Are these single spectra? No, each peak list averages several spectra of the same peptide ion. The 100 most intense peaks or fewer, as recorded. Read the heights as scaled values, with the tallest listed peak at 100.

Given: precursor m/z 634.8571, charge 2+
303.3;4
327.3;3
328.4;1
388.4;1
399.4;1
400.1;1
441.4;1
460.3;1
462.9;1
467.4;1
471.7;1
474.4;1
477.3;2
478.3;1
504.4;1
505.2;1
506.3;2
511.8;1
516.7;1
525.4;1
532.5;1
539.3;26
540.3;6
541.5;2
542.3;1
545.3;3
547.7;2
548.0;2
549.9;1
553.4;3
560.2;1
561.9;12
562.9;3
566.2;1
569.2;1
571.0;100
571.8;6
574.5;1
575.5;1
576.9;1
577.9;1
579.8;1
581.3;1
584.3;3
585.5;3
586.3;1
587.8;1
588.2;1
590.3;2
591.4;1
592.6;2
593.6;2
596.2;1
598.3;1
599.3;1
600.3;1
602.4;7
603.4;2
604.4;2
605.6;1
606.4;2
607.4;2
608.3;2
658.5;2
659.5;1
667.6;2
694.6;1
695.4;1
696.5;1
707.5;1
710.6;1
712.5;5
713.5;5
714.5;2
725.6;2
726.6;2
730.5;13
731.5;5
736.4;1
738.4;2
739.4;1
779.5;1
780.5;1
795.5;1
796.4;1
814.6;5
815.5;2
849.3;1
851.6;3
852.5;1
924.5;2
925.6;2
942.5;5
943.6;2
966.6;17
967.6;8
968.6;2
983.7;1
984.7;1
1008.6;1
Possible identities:
  GIRPDQALDRK [confident]
Molecular formula: C53H93N19O17
Bond coverage: 7 of 10
Protein: Protein tas (tas, P0A9T4)
Protein's organism: Escherichia coli
Peak annotations: 303.3 [y2] | 327.3 [b3] | 539.3 [b5] | 540.3 [b5 M+1] | 561.9 [b10^2] | 602.4 [y5] | 603.4 [y5 M+1] | 712.5 [y6-H2O] | 713.5 [y6-NH3] | 714.5 [y6-NH3 M+1] | 730.5 [y6] | 731.5 [y6 M+1] | 738.4 [b7] | 739.4 [b7 M+1] | 851.6 [b8] | 852.5 [b8 M+1] | 924.5 [y8-H2O] | 942.5 [y8] | 943.6 [y8 M+1] | 966.6 [b9] | 967.6 [b9 M+1]

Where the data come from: The sample derives from Escherichia coli. Peptide fragmentation: CID. Fragment tolerance: 0.5 m/z.